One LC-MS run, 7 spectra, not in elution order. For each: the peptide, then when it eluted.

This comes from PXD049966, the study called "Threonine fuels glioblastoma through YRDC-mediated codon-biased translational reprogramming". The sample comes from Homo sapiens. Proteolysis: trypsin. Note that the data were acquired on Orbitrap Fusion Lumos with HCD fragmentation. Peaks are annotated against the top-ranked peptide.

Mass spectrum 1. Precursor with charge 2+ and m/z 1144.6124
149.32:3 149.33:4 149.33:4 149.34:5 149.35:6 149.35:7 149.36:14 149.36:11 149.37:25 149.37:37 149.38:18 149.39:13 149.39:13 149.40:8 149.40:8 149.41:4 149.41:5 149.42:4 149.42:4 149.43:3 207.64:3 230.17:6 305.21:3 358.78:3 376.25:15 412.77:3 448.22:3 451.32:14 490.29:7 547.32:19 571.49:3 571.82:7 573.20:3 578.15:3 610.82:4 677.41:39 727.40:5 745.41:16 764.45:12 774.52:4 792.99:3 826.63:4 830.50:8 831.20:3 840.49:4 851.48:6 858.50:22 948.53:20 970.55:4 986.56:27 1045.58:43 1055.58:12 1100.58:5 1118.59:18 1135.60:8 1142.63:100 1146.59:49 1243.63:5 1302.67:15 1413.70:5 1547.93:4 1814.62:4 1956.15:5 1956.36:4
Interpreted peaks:
ion	m/z
whole tag	305.21
b1+	376.25
y1+	451.32
b3+	490.29
b4+	547.32
y8++	571.82
y3+	677.41
b6-H2O+	727.40
b6+	745.41
y4+	764.45
a7+	830.50
b7-H2O+	840.49
y5+	851.48
b7+	858.50
y6+	948.53
b8+	986.56
y7+	1045.58
a9+	1118.59
precursor-H2O++	1135.60
y8+	1142.63
b9+	1146.59
b10+	1243.63
y9+	1302.67
y10-NH3+	1413.70
Call: [+304.2071]-AGGGPTLQC[+57.0215]PPPSSPEK[+304.2071]
Confidence: confident, 99%
Recorded at 62.6 min

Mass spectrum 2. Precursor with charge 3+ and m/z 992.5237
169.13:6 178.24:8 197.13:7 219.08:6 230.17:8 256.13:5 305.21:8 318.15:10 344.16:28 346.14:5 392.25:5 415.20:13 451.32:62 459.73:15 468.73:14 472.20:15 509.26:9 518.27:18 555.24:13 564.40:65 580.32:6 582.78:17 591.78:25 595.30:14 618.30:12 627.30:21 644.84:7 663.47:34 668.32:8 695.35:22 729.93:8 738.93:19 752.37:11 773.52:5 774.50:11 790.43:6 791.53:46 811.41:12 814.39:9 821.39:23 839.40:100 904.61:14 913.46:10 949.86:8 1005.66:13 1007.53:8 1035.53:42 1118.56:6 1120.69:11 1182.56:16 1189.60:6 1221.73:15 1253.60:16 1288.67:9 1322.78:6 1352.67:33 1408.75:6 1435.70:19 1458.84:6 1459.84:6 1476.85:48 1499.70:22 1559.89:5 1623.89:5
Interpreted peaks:
ion	m/z
PV-CO internal	169.13
PV internal	197.13
M[+15.9949]A internal	219.08
PGT internal	256.13
whole tag	305.21
VM[+15.9949]A internal	318.15
PVM[+15.9949] internal	344.16
b1+	392.25
PVM[+15.9949]A internal	415.20
y1+	451.32
PGTTD internal	472.20
y2+	564.40
b3+	580.32
y3+	663.47
b4+	695.35
y11-H2O++	729.93
y11++	738.93
b5+	752.37
y4-H2O+	773.52
y4-NH3+	774.50
y4+	791.53
a6+	811.41
b6-H2O+	821.39
b6+	839.40
y5+	904.61
y6+	1005.66
a8+	1007.53
b8+	1035.53
b9-CH4SO+	1118.56
y7+	1120.69
b9+	1182.56
b10-CH4SO+	1189.60
y8+	1221.73
b10+	1253.60
b11-CH4SO+	1288.67
y9+	1322.78
b11+	1352.67
b12-CH4SO+	1435.70
y11-H2O+	1458.84
y11-H2O+ M+1	1459.84
y11+	1476.85
b12+	1499.70
y12-CH4SO+	1559.89
y12+	1623.89
Call: [+304.2071]-STSDGSPVM[+15.9949]AVM[+15.9949]PGTTDTIQVLK[+304.2071]
Confidence: confident, 99%
Recorded at 95.4 min

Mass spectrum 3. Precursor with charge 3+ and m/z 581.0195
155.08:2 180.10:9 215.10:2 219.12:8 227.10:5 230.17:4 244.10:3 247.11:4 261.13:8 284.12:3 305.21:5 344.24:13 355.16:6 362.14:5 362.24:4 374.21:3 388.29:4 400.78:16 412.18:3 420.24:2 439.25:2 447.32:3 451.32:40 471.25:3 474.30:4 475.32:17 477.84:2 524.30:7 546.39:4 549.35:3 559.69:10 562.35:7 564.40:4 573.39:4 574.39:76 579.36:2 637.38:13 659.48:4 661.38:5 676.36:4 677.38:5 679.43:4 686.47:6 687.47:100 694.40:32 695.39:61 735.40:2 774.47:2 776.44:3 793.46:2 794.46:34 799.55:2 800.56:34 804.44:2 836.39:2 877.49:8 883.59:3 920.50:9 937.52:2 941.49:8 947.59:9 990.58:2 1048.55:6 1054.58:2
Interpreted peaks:
ion	m/z
VD internal	215.10
M[+15.9949]V-CO internal	219.12
M[+15.9949]V internal	247.11
LM[+15.9949] internal	261.13
whole tag	305.21
M[+15.9949]VD internal	362.14
b1+	362.24
ILM[+15.9949] internal	374.21
y5-CH4SO++	439.25
a2+	447.32
y1+	451.32
y5++	471.25
b2+	475.32
a3+	546.39
precursor-CH4SO+++	559.69
y2-H2O+	562.35
b3+	574.39
a4+	659.48
y3-H2O+	677.38
b4+	687.47
y3+	695.39
y4-H2O+	776.44
y4+	794.46
b5+	800.56
y5-CH4SO+	877.49
b6-CH4SO+	883.59
y5+	941.49
b6+	947.59
y6-CH4SO+	990.58
y6+	1054.58
Call: [+304.2071]-GIVILM[+15.9949]VDEK[+304.2071]
Confidence: confident, 99%
Recorded at 98.0 min

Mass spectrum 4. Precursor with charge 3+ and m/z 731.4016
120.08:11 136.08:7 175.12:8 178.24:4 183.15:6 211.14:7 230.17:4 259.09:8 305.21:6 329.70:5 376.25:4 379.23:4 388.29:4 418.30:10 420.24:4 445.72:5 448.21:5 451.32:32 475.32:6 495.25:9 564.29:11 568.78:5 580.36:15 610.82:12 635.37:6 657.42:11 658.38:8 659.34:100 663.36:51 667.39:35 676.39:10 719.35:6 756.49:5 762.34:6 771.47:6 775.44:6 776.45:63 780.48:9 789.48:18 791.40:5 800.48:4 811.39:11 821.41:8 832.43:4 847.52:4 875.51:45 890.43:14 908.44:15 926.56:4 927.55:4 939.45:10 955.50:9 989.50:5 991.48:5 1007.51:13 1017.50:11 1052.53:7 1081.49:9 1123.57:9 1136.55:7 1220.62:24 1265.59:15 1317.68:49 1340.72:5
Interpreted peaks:
ion	m/z
imm. Y	136.08
y1+	175.12
whole tag	305.21
PPAL internal	379.23
b1+	420.24
y4+	448.21
b3+	564.29
y11++	610.82
a4+	635.37
y12++	659.34
b4+	663.36
b5+	776.45
y7+	811.39
a6+	847.52
b6+	875.51
y8+	939.45
y9+	1052.53
y10+	1123.57
y11+	1220.62
y12+	1317.68
Call: [+304.2071]-DGSVLVPPALQSYLGTDR
Confidence: confident, 99%
Probable second peptide in the scan: [+304.2071]-WNTDSVEEFLSEK[+304.2071], charge 3, m/z 731.38; its peaks: y1+ 451.32, y2+ 580.36, y3+ 667.39, y4+ 780.48, b4+ 821.41, b5+ 908.44, y5+ 927.55, b6+ 1007.51, b7+ 1136.55, b8+ 1265.59
Recorded at 122.8 min

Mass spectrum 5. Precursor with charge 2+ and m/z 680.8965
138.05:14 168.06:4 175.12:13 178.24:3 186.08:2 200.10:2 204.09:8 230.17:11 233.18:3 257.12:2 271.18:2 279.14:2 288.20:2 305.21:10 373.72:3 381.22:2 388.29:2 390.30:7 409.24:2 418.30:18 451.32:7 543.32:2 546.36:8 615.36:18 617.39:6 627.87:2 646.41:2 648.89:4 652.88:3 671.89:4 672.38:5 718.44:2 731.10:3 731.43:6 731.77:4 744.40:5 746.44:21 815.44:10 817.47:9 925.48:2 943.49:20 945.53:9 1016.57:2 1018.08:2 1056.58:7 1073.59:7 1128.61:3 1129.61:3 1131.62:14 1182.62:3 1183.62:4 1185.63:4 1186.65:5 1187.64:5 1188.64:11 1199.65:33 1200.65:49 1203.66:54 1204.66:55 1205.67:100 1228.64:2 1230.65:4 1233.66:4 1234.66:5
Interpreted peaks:
ion	m/z
y1+	175.12
y2-NH3+	271.18
y2+	288.20
whole tag	305.21
a1+	390.30
b1+	418.30
b2+	546.36
y5+	615.36
b3+	617.39
precursor-H2O++	671.89
precursor-NH3++	672.38
a4+	718.44
y6+	744.40
b4+	746.44
y7+	815.44
b5+	817.47
y8-H2O+	925.48
y8+	943.49
b6+	945.53
b7+	1073.59
Call: [+304.2071]-LQAEAQQLR
Confidence: confident, 99%
Recorded at 55.4 min

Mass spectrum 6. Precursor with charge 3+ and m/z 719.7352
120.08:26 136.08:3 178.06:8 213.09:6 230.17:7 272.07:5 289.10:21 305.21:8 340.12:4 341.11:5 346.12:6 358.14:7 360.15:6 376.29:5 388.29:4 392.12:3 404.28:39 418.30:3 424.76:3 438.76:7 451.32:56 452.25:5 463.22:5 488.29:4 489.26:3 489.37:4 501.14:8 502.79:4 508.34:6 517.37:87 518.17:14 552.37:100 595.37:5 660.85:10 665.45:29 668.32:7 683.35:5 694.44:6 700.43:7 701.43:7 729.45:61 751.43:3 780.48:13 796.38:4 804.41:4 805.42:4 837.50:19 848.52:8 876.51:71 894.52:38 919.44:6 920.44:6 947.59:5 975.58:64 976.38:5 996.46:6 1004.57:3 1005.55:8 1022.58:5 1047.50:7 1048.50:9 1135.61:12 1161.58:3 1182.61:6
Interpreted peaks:
ion	m/z
imm. F	120.08
PD internal	213.09
C[+57.0215]Q internal	289.10
whole tag	305.21
C[+57.0215]QG internal	346.12
QGGD internal	358.14
PDF internal	360.15
a1+	376.29
b1+	404.28
y6-H2O++	438.76
y1+	451.32
a2+	489.37
y7-H2O++	502.79
b2+	517.37
y2+	552.37
y3+	665.45
b4+	729.45
y4+	780.48
y5+	837.50
a5+	848.52
b5+	876.51
y6+	894.52
a6+	947.59
b6+	975.58
y7-H2O+	1004.57
y7-NH3+	1005.55
y7+	1022.58
b7+	1135.61
y8+	1182.61
Call: [+304.2071]-VIPDFVC[+57.0215]QGGDITK[+304.2071]
Confidence: confident, 99%
Recorded at 107.3 min

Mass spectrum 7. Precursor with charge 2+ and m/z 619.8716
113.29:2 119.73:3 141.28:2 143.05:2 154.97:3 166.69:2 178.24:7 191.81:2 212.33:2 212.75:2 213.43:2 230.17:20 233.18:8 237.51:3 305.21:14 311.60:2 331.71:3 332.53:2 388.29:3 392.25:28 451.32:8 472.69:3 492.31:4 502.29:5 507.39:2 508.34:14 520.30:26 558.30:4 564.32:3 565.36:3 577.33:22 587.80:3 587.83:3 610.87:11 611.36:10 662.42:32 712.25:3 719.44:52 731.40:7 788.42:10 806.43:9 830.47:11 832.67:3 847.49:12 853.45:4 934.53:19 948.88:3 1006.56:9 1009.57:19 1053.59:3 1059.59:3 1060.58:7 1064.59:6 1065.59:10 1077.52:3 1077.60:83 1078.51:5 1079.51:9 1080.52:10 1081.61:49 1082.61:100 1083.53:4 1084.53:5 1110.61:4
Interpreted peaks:
ion	m/z
whole tag	305.21
y4++	331.71
b1+	392.25
y1+	451.32
a2+	492.31
b2-H2O+	502.29
y2+	508.34
b2+	520.30
y3+	565.36
b3+	577.33
precursor-H2O++	610.87
precursor-NH3++	611.36
y4+	662.42
y5+	719.44
b5+	731.40
b6+	788.42
y6-NH3+	830.47
y6+	847.49
Call: [+304.2071]-SQGPGGK[+304.2071]
Confidence: confident, 99%
Recorded at 30.2 min